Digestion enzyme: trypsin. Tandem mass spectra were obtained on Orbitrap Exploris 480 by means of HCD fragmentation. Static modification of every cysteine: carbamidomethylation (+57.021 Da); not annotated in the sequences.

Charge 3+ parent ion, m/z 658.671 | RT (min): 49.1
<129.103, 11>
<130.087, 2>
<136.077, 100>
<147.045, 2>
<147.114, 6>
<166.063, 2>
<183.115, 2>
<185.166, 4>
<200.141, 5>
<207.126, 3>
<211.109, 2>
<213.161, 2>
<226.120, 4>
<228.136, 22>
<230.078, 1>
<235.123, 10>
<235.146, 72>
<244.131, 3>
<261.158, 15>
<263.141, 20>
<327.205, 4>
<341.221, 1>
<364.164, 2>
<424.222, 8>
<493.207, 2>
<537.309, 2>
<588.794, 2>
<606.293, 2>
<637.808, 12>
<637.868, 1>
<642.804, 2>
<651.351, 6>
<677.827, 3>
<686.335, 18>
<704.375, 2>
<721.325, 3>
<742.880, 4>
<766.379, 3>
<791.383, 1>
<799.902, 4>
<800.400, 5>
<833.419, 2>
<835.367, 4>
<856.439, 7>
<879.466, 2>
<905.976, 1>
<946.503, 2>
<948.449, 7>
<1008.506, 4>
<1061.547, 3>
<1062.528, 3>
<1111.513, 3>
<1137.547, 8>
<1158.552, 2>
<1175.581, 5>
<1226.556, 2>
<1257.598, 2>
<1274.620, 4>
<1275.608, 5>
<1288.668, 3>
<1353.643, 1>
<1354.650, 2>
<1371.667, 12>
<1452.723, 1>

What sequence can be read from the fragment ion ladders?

The uncharged mass of the precursor at m/z 658.671 (3+) is 1972.991 Da.

Beginning at water plus a proton (19.018), read the y ions from the C-terminus:
y1 147.114: +128.096 = K
y2 261.158: +114.044 = N
y3 424.222: +163.064 = Y
y4 537.309: +113.087 = L/I
y5 651.351: +114.042 = N
y6 766.379: +115.028 = D
y7 879.466: +113.087 = L/I
y8 1008.506: +129.040 = E
y9 1137.547: +129.041 = E
y10 1274.620: +137.073 = H
y11 1371.667: +97.047 = P
End of the y ladder to MH+: 602.33 = a gap that this step does not resolve

These singly charged ions give only part of the sequence: [gap 602.33]PHEELDNLYNK. L stands for leucine or isoleucine, which have the same mass.

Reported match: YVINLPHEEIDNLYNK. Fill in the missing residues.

YVINL accounts for the 602.33 gap (calc. 602.343).
Total: 1972.989 Da calculated, 1972.991 Da from the precursor.

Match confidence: 99%
Assignments:
136.08  imm(Y)
235.15  a2
228.14  internal IN
263.14  b2
686.34  y11++
261.16  y2
637.81  y10++
1371.67  y11
129.10  y1-H2O
235.12  internal PH
424.22  y3
1137.55  y9
856.44  y14++
147.11  y1
651.35  y5
200.14  internal IN-CO
800.40  y13++ 13C
1008.51  y8
1274.62  y10
327.21  internal VIN
799.90  y13++
185.17  internal VI-CO
742.88  y12++
721.33  internal PHEEID
766.38  y6
244.13  y2-NH3
207.13  internal PH-CO
677.83  y11-NH3++
493.21  internal PHEE
364.16  internal PHE
130.09  y1-NH3
606.29  internal PHEEI
879.47  y7
537.31  y4
213.16  internal VI
1354.65  y11-NH3
230.08  internal DN
1353.64  y11-H2O
341.22  internal INL
905.98  y15++
791.38  y13-NH3++